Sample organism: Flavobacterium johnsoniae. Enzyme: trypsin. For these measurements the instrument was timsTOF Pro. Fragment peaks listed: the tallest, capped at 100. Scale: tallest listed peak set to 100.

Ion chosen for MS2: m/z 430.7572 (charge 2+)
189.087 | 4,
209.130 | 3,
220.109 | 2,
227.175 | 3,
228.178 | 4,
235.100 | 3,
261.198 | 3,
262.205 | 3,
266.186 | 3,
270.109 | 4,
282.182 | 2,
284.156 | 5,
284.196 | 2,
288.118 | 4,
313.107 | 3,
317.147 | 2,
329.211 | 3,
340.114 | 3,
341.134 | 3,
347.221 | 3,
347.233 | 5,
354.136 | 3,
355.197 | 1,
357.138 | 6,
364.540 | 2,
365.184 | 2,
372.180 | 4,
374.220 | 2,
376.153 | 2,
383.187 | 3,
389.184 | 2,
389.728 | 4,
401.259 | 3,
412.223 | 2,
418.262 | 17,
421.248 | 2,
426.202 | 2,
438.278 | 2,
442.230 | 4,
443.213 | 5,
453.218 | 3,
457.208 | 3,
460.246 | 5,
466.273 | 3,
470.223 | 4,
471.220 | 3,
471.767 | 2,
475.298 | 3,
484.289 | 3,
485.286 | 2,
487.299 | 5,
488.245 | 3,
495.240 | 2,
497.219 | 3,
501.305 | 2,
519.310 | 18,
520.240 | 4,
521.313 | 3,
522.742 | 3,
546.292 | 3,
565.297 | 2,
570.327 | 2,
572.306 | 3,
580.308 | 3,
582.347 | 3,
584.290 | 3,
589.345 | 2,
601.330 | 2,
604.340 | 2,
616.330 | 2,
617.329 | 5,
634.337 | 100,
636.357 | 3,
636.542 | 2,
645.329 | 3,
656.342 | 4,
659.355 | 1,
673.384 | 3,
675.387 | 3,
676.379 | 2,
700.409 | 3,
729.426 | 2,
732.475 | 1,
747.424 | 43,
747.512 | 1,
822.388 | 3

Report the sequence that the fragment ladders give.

Since the precursor at m/z 430.7572 has charge 2+, its neutral mass is 859.500 Da.

y series read C-terminus first; origin at water plus a proton (19.018):
y ion 347.233: +328.215 = a gap that this step does not resolve
y ion 418.262: +71.029 = A
y ion 519.310: +101.048 = T
y ion 634.337: +115.027 = D
y ion 747.424: +113.087 = L/I
Intact peptide (MH+) less the final y ion: 113.08 = L/I

b series, reading in from the N-terminus, initial value a proton (1.007):
b2 227.175: +226.168 = a mass that would fit L/I + L/I
b ion 601.330: +374.155 = a gap that this step does not resolve
From the last b ion to the whole peptide (MH+, less water): 241.17 = a gap that may be K + L/I (this step gives no order)

Joining the ladders at b 601.330 and y 347.233: 87.05 = S

Sequence with mass gaps: LLDTAS<241.17>. Any L could be I.

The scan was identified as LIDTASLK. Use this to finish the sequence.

Gap 241.17 -> LK (241.179)
The whole peptide comes to 859.501 Da, against 859.500 measured.

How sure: 99%
Annotated peaks: 227.175: b2, 270.109: internal DTA-H2O, 288.118: internal DTA, 347.233: y3, 374.220: y7++, 418.262: y4, 501.305: y5-H2O, 519.310: y5, 601.330: b6, 616.330: y6-H2O, 634.337: y6, 729.426: y7-H2O, 747.424: y7